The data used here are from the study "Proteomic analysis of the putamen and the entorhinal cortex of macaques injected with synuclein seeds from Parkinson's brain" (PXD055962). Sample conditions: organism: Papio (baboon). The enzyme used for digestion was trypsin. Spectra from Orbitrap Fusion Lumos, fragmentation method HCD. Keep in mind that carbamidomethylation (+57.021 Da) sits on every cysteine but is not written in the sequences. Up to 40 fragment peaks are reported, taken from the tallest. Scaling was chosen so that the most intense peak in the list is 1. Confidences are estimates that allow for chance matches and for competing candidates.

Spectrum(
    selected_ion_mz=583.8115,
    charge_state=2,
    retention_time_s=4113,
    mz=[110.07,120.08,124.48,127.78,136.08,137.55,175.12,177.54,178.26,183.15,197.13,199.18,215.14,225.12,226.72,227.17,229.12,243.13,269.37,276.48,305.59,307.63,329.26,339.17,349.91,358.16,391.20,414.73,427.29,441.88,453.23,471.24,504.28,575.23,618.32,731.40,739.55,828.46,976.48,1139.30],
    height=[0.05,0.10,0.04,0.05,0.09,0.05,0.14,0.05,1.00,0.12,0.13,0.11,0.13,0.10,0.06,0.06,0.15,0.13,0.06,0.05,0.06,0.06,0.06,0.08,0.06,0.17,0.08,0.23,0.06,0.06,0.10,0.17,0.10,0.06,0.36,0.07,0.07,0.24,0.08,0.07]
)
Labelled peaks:
175.12: y1
391.20: y3
504.28: y4
618.32: y5
731.40: y6
828.46: y7
414.73: y7(2+)
225.12: b2
339.17: b3
197.13: a2
First choice: [Gln->pyro-Glu]-QLNPINLTDR
Posterior probability: 99%
Elemental formula: C50H83N15O17
Precursor error: -0.6 ppm
Intensity explained: 31%
Bonds covered: 7 of 9
From protein: RNA 3'-terminal phosphate cyclase (RTCA, A0A096MT18)
Observed mass: 1165.608 Da